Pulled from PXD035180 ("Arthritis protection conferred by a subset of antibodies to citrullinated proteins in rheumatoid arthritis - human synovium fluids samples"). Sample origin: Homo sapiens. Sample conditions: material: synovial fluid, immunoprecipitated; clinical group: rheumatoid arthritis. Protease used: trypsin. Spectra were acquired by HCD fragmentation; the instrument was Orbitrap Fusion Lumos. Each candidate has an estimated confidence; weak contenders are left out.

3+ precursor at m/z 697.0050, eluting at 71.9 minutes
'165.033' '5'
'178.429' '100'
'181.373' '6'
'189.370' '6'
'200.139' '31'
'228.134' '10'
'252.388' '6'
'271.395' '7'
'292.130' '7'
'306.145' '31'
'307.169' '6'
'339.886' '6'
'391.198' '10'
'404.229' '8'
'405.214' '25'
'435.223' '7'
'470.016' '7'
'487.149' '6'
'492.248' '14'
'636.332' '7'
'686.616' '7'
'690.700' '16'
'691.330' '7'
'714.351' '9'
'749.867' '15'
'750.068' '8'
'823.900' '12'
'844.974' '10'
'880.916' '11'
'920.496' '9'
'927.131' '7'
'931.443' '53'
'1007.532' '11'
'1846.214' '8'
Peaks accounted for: 920.496 [y7], 1007.532 [y8], 714.351 [y11²⁺], 749.867 [y12²⁺], 880.916 [y14²⁺], 931.443 [y15²⁺], 228.134 [b2], 200.139 [a2], 691.330 [precursor-NH3³⁺], 492.248 [int QYSI]
Peptide: NLTDFAEQYSIQDW[Trp->Kynurenin]AKR (prob. 35%)
Neutral mass: 2087.993 Da